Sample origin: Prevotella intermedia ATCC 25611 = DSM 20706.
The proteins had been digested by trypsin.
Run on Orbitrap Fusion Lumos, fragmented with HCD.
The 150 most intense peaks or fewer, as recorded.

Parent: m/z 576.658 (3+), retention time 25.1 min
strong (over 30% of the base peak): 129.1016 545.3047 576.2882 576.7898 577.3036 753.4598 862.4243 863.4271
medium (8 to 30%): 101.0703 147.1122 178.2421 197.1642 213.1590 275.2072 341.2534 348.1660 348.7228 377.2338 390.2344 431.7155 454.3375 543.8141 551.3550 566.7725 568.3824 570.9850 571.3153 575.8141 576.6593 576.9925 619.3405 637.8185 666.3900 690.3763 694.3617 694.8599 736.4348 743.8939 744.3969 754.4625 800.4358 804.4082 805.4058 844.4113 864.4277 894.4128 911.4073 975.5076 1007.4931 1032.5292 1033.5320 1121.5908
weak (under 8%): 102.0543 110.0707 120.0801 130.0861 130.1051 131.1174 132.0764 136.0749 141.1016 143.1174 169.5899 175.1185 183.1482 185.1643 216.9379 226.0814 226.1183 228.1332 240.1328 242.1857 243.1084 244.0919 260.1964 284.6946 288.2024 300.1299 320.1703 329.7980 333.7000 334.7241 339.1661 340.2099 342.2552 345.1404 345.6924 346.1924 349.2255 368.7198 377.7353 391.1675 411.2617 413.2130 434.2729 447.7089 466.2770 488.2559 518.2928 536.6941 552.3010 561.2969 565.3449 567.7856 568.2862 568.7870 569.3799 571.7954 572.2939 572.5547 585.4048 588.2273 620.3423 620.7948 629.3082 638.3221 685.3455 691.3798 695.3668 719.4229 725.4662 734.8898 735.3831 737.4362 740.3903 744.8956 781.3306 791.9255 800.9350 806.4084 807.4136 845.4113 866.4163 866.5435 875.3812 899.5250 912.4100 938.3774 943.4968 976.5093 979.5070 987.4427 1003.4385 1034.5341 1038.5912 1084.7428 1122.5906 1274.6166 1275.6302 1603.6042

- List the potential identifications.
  {"KIVINQGLGDATQDKK": 0.99}

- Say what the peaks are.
  147.1122,y1
275.2072,y2
390.2344,y3
518.2928,y4
619.3405,y5
690.3763,y6
345.6924,y6++
805.4058,y7
862.4243,y8
431.7155,y8++
975.5076,y9
488.2559,y9++
1032.5292,y10
637.8185,y12++
694.3617,y13++
743.8939,y14++
800.4358,y15++
242.1857,b2
341.2534,b3
454.3375,b4
568.3824,b5
284.6946,b5++
348.7228,b6++
753.4598,b7
377.2338,b7++
866.5435,b8
1038.5912,b10
129.1016,y1-H2O
130.0861,y1-NH3
844.4113,y8-H2O
571.7954,y11-H2O++
629.3082,y12-NH3++
734.8898,y14-H2O++
735.3831,y14-NH3++
791.9255,y15-NH3++
551.3550,b5-NH3
340.2099,b6-NH3++
736.4348,b7-NH3
368.7198,b7-NH3++
725.4662,a7
570.9850,precursor-NH3+++
576.6593,precursor+++
185.1643,internal-IV-CO
213.1590,internal-IV
228.1332,internal-IN
243.1084,internal-NQ
244.0919,internal-QD
300.1299,internal-NQG
345.1404,internal-TQD
413.2130,internal-INQG
101.0703,imm Q
130.1051,y1-H2O M+1
342.2552,b3 M+1
346.1924,y6++ M+1
349.2255,b6++ M+1
377.7353,b7++ M+1
571.3153,precursor-NH3+++ M+1
576.9925,precursor+++ M+1
620.3423,y5 M+1
638.3221,y12++ M+1
691.3798,y6 M+1
694.8599,y13++ M+1
695.3668,y13++ M+2
737.4362,b7-NH3 M+1
744.3969,y14++ M+1
744.8956,y14++ M+2
754.4625,b7 M+1
800.9350,y15++ M+1
806.4084,y7 M+1
807.4136,y7 M+2
845.4113,y8-H2O M+1
863.4271,y8 M+1
864.4277,y8 M+2
976.5093,y9 M+1
1033.5320,y10 M+1
1034.5341,y10 M+2

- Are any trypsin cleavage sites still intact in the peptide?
  The chain stayed uncut after K1 and K15, which makes 2.